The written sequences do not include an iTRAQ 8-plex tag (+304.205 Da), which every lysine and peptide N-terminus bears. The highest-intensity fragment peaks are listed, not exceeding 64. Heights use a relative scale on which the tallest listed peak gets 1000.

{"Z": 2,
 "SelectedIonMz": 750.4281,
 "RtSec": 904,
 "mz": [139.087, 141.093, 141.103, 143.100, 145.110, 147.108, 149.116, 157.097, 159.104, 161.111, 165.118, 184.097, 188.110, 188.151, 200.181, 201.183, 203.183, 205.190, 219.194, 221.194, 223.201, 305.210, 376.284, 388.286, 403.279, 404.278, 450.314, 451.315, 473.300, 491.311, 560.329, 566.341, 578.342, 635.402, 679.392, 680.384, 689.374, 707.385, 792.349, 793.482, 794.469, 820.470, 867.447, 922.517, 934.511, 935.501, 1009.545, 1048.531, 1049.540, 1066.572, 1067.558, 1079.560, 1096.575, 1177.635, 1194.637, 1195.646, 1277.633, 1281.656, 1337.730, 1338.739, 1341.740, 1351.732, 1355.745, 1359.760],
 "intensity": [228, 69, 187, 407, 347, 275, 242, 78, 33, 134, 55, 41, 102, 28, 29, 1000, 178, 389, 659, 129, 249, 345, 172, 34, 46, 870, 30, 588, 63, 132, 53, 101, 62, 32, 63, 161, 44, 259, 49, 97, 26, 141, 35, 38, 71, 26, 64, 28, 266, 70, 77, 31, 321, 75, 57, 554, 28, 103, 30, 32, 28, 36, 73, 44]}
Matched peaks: 451.315: y1, 566.341: y2, 680.384: y3, 922.517: y5, 1009.545: y6, 1096.575: y7, 404.278: b1, 491.311: b2, 578.342: b3, 707.385: b4, 820.470: b5, 934.511: b6, 1049.540: b7, 1079.560: y7-NH3, 473.300: b2-H2O, 560.329: b3-H2O, 689.374: b4-H2O, 376.284: a1, 679.392: a4, 305.210: intact tag
Leading candidate: VSSEINDK [very high]
Chemical formula: C50[13C]14H110N16[15N]2O22 | Calculated mass: 1498.8452 Da | Precursor error: -2.4 ppm | Matched intensity: 37% | Backbone bonds with an ion: 7 of 7 | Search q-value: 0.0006 | From protein: Lamin B2 (A0A3Q1FU67) | Observed mass: 1498.842 Da | Residues the ladder does not order: none

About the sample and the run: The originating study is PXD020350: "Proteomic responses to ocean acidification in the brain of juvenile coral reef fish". This one is from Acanthochromis polyacanthus. Sample details: material: whole brain; time: juvenile, 5 weeks old; extract: protein, tryptic peptides, SCX fractionated; mixed channels: control and elevated CO2 (short-term, long-term, inter-generational) for sensitive and tolerant parental phenotypes. Digestion of the proteins employed trypsin. The instrument in this experiment was Q Exactive HF.